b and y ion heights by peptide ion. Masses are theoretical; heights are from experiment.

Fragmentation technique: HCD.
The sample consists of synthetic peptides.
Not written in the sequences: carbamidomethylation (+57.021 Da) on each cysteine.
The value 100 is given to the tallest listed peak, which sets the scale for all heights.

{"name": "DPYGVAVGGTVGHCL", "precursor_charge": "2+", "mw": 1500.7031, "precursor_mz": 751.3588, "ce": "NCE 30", "peaks": [[132.102, 2, "y1"], [213.087, 43, "b2"], [292.133, 18, "y2"], [376.150, 30, "b3"], [429.191, 30, "y3"], [433.172, 98, "b4"], [486.213, 47, "y4"], [532.240, 63, "b5"], [585.281, 21, "y5"], [603.277, 61, "b6"], [686.329, 8, "y6"], [693.845, 6, "y14(2+)"], [702.346, 23, "b7"], [743.350, 19, "y7"], [759.367, 5, "b8"], [800.372, 100, "y8"], [816.389, 2, "b9"], [899.440, 57, "y9"], [970.477, 98, "y10"], [1069.546, 16, "y11"], [1073.526, 2, "b12"], [1126.567, 50, "y12"], [1289.631, 12, "y13"]]}

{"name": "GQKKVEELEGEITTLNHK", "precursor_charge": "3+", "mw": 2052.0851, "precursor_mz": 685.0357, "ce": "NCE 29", "peaks": [[147.113, 50, "y1"], [186.087, 19, "b2"], [284.172, 20, "y2"], [357.201, 11, "y6(2+)"], [398.215, 24, "y3"], [413.743, 21, "y7(2+)"], [456.761, 13, "b8(2+)"], [506.775, 12, "y9(2+)"], [511.299, 18, "y4"], [521.282, 20, "b9(2+)"], [549.793, 8, "b10(2+)"], [612.346, 40, "y5"], [614.314, 59, "b11(2+)"], [713.394, 100, "y6"], [799.431, 13, "b7"], [826.478, 45, "y7"], [870.462, 24, "y15(2+)"], [912.515, 13, "b8"], [934.510, 13, "y16(2+)"], [955.521, 10, "y8"], [1012.542, 56, "y9"], [1041.557, 16, "b9"], [1141.585, 14, "y10"], [1227.622, 18, "b11"]]}

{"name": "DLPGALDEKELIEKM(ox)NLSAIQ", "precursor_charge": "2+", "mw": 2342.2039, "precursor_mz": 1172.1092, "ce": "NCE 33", "peaks": [[147.076, 41, "y1"], [229.118, 18, "b2"], [260.160, 32, "y2"], [326.171, 4, "b3"], [331.198, 4, "y3"], [383.193, 12, "b4"], [418.230, 7, "y4"], [454.230, 100, "b5"], [531.314, 3, "y5"], [567.314, 10, "b6"], [591.306, 1, "b11(2+)"], [645.357, 2, "y6"], [682.341, 3, "b7"], [712.369, 6, "b13(2+)"], [776.417, 1, "b14(2+)"], [811.383, 6, "b8"], [831.443, 3, "y14(2+)"], [849.935, 16, "b15(2+)"], [888.956, 3, "y15(2+)"], [906.956, 3, "b16(2+)"], [920.487, 12, "y8"], [945.498, 2, "y16(2+)"], [963.498, 3, "b17(2+)"], [1042.533, 4, "b19(2+)"], [1049.530, 16, "y9"], [1058.054, 17, "y19(2+)"], [1068.521, 13, "b10"], [1099.075, 2, "b20(2+)"], [1114.596, 2, "y20(2+)"], [1162.614, 5, "y10"], [1181.605, 12, "b11"], [1275.698, 2, "y11"], [1294.689, 8, "b12"], [1423.731, 2, "b13"]]}

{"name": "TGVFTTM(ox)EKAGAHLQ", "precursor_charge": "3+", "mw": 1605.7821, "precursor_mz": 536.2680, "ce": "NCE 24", "peaks": [[147.076, 3, "y1"], [159.076, 15, "b2"], [258.145, 19, "b3"], [260.160, 2, "y2"], [397.219, 1, "y3"], [405.213, 2, "b4"], [500.748, 2, "y9(2+)"], [506.244, 1, "b9(2+)"], [506.261, 1, "b5"], [525.278, 2, "y5"], [551.271, 7, "y10(2+)"], [596.315, 2, "y6"], [601.795, 33, "y11(2+)"], [674.322, 1, "b13(2+)"], [675.330, 100, "y12(2+)"], [724.864, 18, "y13(2+)"], [753.375, 15, "y14(2+)"], [853.453, 1, "y8"], [1101.536, 1, "y10"]]}

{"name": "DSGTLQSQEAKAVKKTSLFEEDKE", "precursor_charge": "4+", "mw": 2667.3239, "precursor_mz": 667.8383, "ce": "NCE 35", "peaks": [[148.060, 77, "y1"], [203.066, 100, "b2"], [260.088, 14, "b3"], [276.155, 75, "y2"], [361.135, 50, "b4"], [391.182, 49, "y3"], [398.672, 3, "y6(2+)"], [474.219, 5, "b5"], [520.225, 28, "y4"], [574.981, 6, "y15(3+)"], [649.268, 34, "y5"], [677.348, 16, "y11(2+)"], [689.692, 41, "y18(3+)"], [732.378, 19, "y19(3+)"], [762.401, 13, "y13(2+)"], [770.073, 25, "y20(3+)"], [796.336, 34, "y6"], [822.762, 12, "y22(3+)"], [826.449, 8, "y14(2+)"], [861.967, 16, "y15(2+)"], [990.518, 14, "y17(2+)"], [996.452, 19, "y8"], [1034.034, 39, "y18(2+)"], [1097.500, 21, "y9"], [1098.063, 12, "y19(2+)"], [1225.595, 9, "y10"], [1353.690, 5, "y11"]]}

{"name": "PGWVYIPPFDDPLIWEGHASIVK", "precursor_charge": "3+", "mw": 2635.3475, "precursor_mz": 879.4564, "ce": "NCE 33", "peaks": [[147.113, 6, "y1"], [155.081, 7, "b2"], [246.181, 6, "y2"], [341.161, 55, "b3"], [356.211, 1, "y7(2+)"], [359.265, 2, "y3"], [440.229, 41, "b4"], [446.297, 9, "y4"], [513.772, 3, "y9(2+)"], [517.334, 5, "y5"], [570.314, 2, "y10(2+)"], [603.293, 57, "b5"], [654.393, 3, "y6"], [675.382, 4, "y12(2+)"], [711.415, 15, "y7"], [716.377, 28, "b6"], [790.409, 1, "y14(2+)"], [813.429, 3, "b7"], [840.457, 10, "y8"], [912.470, 7, "y16(2+)"], [960.996, 100, "y17(2+)"], [1017.538, 2, "y18(2+)"], [1026.537, 24, "y9"], [1139.621, 8, "y10"], [1252.705, 2, "y11"], [1287.604, 3, "b11"], [1349.758, 20, "y12"], [1464.785, 4, "y13"], [1497.741, 2, "b13"], [1579.812, 2, "y14"]]}

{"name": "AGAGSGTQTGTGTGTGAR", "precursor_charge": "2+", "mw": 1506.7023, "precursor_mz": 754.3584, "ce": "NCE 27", "peaks": [[344.156, 19, "b5"], [461.247, 15, "y5"], [619.316, 44, "y7"], [630.284, 27, "b8"], [654.811, 26, "y15(2+)"], [690.329, 34, "y16(2+)"], [720.363, 13, "y8"], [731.332, 17, "b9"], [777.385, 100, "y9"], [878.433, 94, "y10"], [1006.491, 49, "y11"], [1107.539, 21, "y12"], [1164.560, 49, "y13"], [1251.592, 16, "y14"]]}

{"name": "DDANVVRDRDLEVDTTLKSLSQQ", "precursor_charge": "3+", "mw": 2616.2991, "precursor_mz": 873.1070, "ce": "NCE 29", "peaks": [[147.076, 69, "y1"], [275.135, 16, "y2"], [362.167, 18, "y3"], [578.771, 31, "b10(2+)"], [690.378, 8, "y6"], [699.834, 10, "b12(2+)"], [749.368, 20, "b13(2+)"], [806.882, 98, "b14(2+)"], [857.406, 15, "b15(2+)"], [885.406, 14, "b8"], [907.929, 23, "b16(2+)"], [964.471, 100, "b17(2+)"], [1005.557, 15, "y9"], [1028.519, 52, "b18(2+)"], [1072.035, 15, "b19(2+)"], [1120.584, 10, "y10"], [1128.577, 26, "b20(2+)"], [1172.093, 18, "b21(2+)"], [1236.122, 12, "b22(2+)"]]}

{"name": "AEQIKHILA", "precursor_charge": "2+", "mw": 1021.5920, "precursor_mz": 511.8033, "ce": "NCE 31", "peaks": [[201.087, 80, "b2"], [203.139, 96, "y2"], [316.223, 5, "y3"], [329.146, 63, "b3"], [354.195, 43, "b6(2+)"], [410.737, 73, "b7(2+)"], [411.763, 17, "y7(2+)"], [442.230, 22, "b4"], [453.282, 87, "y4"], [467.279, 55, "b8(2+)"], [476.285, 26, "y8(2+)"], [570.325, 10, "b5"], [581.377, 39, "y5"], [694.461, 29, "y6"], [707.383, 71, "b6"], [820.468, 100, "b7"], [822.520, 26, "y7"], [933.552, 2, "b8"], [951.562, 2, "y8"]]}

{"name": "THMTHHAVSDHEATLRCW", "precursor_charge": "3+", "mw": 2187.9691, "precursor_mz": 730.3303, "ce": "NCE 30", "peaks": [[205.097, 4, "y1"], [239.114, 100, "b2"], [370.154, 33, "b3"], [373.164, 8, "b6(2+)"], [408.682, 15, "b7(2+)"], [458.216, 6, "b8(2+)"], [471.202, 8, "b4"], [521.229, 6, "y3"], [536.753, 30, "y8(2+)"], [559.246, 12, "b10(2+)"], [594.267, 4, "y9(2+)"], [608.261, 7, "b5"], [627.775, 19, "b11(2+)"], [634.313, 6, "y4"], [687.317, 10, "y11(2+)"], [692.297, 26, "b12(2+)"], [722.836, 15, "y12(2+)"], [727.815, 6, "b13(2+)"], [735.361, 21, "y5"], [745.320, 6, "b6"], [791.365, 38, "y13(2+)"], [806.398, 45, "y6"], [816.357, 9, "b7"], [859.894, 28, "y14(2+)"], [910.418, 35, "y15(2+)"], [915.425, 11, "b8"], [935.440, 30, "y7"], [975.939, 77, "y16(2+)"], [1072.499, 20, "y8"], [1117.484, 15, "b10"], [1187.526, 6, "y9"], [1274.558, 16, "y10"], [1373.627, 6, "y11"], [1444.664, 6, "y12"]]}

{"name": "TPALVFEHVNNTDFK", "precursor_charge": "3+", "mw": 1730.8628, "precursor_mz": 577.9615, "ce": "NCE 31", "peaks": [[147.113, 25, "y1"], [199.108, 36, "b2"], [270.145, 35, "b3"], [294.181, 100, "y2"], [383.229, 12, "b4"], [409.208, 7, "y3"], [448.237, 7, "b8(2+)"], [482.297, 5, "b5"], [487.738, 24, "y8(2+)"], [497.771, 1, "b9(2+)"], [510.256, 5, "y4"], [552.259, 10, "y9(2+)"], [554.793, 1, "b10(2+)"], [611.814, 3, "b11(2+)"], [624.299, 8, "y5"], [625.794, 47, "y10(2+)"], [629.366, 2, "b6"], [662.338, 1, "b12(2+)"], [675.328, 50, "y11(2+)"], [719.852, 5, "b13(2+)"], [731.870, 54, "y12(2+)"], [738.342, 40, "y6"], [758.408, 8, "b7"], [767.388, 67, "y13(2+)"], [815.915, 16, "y14(2+)"], [837.410, 30, "y7"], [895.467, 2, "b8"], [974.469, 25, "y8"], [1103.512, 12, "y9"], [1108.579, 1, "b10"], [1222.621, 1, "b11"], [1250.580, 16, "y10"], [1349.648, 4, "y11"]]}

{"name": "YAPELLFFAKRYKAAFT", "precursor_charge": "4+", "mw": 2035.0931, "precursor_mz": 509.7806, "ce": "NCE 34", "peaks": [[120.066, 84, "y1"], [235.108, 90, "b2"], [267.134, 36, "y2"], [332.160, 4, "b3"], [352.538, 3, "y9(3+)"], [401.561, 5, "y10(3+)"], [409.208, 2, "y4"], [428.737, 2, "y7(2+)"], [446.252, 3, "b11(3+)"], [450.584, 6, "y11(3+)"], [461.203, 17, "b4"], [488.278, 2, "y12(3+)"], [492.785, 6, "y8(2+)"], [525.973, 1, "y13(3+)"], [528.303, 53, "y9(2+)"], [537.303, 5, "y5"], [543.305, 10, "b13(3+)"], [574.287, 20, "b5"], [601.338, 83, "y15(3+)"], [601.838, 87, "y10(2+)"], [625.017, 2, "y16(3+)"], [675.372, 100, "y11(2+)"], [687.371, 6, "b6"], [731.914, 47, "y12(2+)"], [788.456, 62, "y13(2+)"], [852.977, 47, "y14(2+)"], [856.468, 6, "y7"], [901.504, 3, "y15(2+)"], [984.562, 8, "y8"], [1055.600, 17, "y9"], [1202.668, 9, "y10"], [1349.736, 7, "y11"]]}

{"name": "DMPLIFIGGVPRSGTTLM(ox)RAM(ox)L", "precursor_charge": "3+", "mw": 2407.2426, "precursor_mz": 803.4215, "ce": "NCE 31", "peaks": [[132.102, 6, "y1"], [247.075, 10, "b2"], [344.127, 20, "b3"], [457.212, 22, "b4"], [570.296, 12, "b5"], [683.352, 10, "y12(2+)"], [717.364, 7, "b6"], [732.887, 3, "y13(2+)"], [761.397, 23, "y14(2+)"], [789.908, 75, "y15(2+)"], [846.450, 48, "y16(2+)"], [919.984, 100, "y17(2+)"], [976.526, 42, "y18(2+)"], [1033.068, 13, "y19(2+)"], [1081.595, 22, "y20(2+)"]]}